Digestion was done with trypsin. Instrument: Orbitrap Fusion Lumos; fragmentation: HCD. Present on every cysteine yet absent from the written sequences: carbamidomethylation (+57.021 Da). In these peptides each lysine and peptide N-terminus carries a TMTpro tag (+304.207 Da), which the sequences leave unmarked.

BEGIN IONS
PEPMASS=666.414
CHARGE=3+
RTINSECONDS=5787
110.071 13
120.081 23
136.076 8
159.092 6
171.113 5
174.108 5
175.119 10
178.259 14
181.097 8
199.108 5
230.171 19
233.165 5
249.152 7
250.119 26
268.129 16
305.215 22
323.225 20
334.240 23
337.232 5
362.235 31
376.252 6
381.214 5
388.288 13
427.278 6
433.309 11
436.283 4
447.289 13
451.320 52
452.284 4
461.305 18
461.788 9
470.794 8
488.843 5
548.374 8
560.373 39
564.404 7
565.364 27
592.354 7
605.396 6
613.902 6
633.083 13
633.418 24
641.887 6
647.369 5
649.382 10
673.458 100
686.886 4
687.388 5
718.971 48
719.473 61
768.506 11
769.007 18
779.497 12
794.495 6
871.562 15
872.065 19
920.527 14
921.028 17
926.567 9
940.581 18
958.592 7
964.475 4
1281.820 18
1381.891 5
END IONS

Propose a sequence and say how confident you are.
AAILPTSIFLTNK
Match confidence: near certain

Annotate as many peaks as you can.
y1: 451.320
y2: 565.364
y4: 779.497
y5: 926.567
b1: 376.252
b2: 447.289
b3: 560.373
b4: 673.458
b6: 871.562
b7: 958.592
y1-H2O: 433.309
y3-NH3: 649.382
b7-H2O: 940.581
imm F: 120.081
intact tag: 305.215

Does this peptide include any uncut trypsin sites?
Missed sites: 0.

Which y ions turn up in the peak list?
y1, y2, y4 and y5.